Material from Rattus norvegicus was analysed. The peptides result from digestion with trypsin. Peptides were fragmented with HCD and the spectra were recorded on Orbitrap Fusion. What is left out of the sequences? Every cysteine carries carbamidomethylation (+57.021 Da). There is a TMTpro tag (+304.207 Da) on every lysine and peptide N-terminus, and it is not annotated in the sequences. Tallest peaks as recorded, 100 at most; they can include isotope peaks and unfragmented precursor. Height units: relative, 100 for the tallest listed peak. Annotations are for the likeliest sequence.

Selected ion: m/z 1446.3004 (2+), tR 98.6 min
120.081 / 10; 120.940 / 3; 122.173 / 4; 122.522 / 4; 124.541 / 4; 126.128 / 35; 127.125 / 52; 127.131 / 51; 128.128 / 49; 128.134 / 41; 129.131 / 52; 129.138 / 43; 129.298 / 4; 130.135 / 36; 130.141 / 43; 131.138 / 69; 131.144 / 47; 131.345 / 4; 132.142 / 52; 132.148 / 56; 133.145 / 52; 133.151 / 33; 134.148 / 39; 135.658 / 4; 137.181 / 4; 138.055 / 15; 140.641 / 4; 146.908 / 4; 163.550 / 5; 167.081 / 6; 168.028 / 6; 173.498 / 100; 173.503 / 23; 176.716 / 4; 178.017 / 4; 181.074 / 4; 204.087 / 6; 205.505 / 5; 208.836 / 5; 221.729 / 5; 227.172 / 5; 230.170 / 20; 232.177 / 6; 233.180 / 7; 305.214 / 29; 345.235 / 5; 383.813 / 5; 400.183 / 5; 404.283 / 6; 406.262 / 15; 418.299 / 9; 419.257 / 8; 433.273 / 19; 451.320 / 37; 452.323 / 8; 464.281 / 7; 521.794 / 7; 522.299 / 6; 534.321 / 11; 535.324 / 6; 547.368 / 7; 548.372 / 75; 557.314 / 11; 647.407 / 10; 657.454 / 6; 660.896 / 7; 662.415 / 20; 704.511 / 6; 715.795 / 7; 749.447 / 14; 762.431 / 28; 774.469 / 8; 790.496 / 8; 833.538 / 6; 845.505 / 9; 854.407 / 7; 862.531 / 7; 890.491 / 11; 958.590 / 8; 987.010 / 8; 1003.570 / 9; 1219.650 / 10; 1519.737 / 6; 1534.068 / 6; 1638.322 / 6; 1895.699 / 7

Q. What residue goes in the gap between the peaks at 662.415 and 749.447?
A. gap=87.032; residue=serine (S); residue mass=87.032

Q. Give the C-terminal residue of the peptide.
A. The residue is lysine (K).

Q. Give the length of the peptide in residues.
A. The peptide has 21 residues.

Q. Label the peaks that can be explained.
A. 548.372: y2, 131.138: reporter ion, 132.148: reporter ion, 132.142: reporter ion, 127.125: reporter ion, 129.131: reporter ion, 133.145: reporter ion, 127.131: reporter ion, 128.128: reporter ion, 131.144: reporter ion, 129.138: reporter ion, 130.141: reporter ion, 128.134: reporter ion, 134.148: reporter ion, 451.320: y1, 130.135: reporter ion, 126.128: reporter ion, 133.151: reporter ion, 305.214: tag ion, 762.431: b4, 662.415: y3, 433.273: b1, 749.447: y4, 890.491: b5, 534.321: b2, 1219.650: b8, 647.407: b3, 1003.570: b6, 845.505: y5-NH3, 958.590: y6-NH3, 452.323: y1 isotope, 862.531: y5, 535.324: b2 isotope, 400.183: GQDV internal

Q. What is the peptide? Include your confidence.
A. QTLDQLSEIGQDVGQLLSNPK (confidence 0.99)

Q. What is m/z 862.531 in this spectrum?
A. m/z 862.531 corresponds to y5, i.e. the last 5 residues (LSNPK), charge 1+.